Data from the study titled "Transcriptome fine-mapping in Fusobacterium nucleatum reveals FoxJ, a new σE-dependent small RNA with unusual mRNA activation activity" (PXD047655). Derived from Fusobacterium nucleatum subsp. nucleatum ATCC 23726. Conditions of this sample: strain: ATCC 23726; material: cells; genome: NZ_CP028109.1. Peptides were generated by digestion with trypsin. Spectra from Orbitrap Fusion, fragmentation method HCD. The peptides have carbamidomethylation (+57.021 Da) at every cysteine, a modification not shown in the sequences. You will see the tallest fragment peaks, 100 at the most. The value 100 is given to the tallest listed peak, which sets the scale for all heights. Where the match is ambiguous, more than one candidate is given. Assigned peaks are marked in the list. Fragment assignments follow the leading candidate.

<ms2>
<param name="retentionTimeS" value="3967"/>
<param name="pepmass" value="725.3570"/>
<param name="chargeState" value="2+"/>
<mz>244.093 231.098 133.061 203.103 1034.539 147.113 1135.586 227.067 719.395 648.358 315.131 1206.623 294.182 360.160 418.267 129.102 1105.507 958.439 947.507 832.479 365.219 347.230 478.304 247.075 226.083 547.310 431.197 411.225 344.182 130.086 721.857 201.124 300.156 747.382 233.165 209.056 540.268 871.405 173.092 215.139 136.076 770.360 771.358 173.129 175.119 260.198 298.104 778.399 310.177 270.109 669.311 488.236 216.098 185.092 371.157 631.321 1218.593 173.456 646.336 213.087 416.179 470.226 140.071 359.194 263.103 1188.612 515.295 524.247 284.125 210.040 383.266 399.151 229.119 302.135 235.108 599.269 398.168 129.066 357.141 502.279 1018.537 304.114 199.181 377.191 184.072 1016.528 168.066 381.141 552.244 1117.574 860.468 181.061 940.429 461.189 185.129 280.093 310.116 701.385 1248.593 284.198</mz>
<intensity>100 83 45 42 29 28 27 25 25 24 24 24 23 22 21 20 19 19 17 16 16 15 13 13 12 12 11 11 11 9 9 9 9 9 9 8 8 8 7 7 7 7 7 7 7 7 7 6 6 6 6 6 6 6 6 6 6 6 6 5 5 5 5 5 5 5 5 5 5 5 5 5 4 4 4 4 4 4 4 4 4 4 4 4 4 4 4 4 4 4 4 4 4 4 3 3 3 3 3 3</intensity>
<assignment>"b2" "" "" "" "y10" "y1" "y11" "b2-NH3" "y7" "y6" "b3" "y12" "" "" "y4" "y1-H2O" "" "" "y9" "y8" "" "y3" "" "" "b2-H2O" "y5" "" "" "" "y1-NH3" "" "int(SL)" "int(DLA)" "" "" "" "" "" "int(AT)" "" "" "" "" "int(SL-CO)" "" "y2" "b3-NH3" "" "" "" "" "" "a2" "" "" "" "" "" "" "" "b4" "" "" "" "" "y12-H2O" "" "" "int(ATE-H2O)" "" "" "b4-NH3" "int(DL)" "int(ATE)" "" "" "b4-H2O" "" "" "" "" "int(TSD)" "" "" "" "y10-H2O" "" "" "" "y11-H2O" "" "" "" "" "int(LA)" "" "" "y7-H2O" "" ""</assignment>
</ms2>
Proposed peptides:
- DQATSDLATEASLK - 99%
Mods: none
Calculated monoisotopic mass: 1448.6995 Da
Mass error: -0.0 ppm
Share of listed intensity explained: 47%
Backbone bonds with an ion: 12 of 13
From protein: Beta-ketoacyl-[acyl-carrier-protein] synthase III (fabH, Q8RGX7)
Location: 49-62
Organism: Fusobacterium nucleatum
Likely also present: TEIFSTTEETYK (2+, m/z 724.85): b2 231.098, y2 310.177, b3 344.182, y3 411.225, y4 540.268, y5 669.311, y6 770.360, y7 871.405, y8 958.439, y9 1105.507, y10 1218.593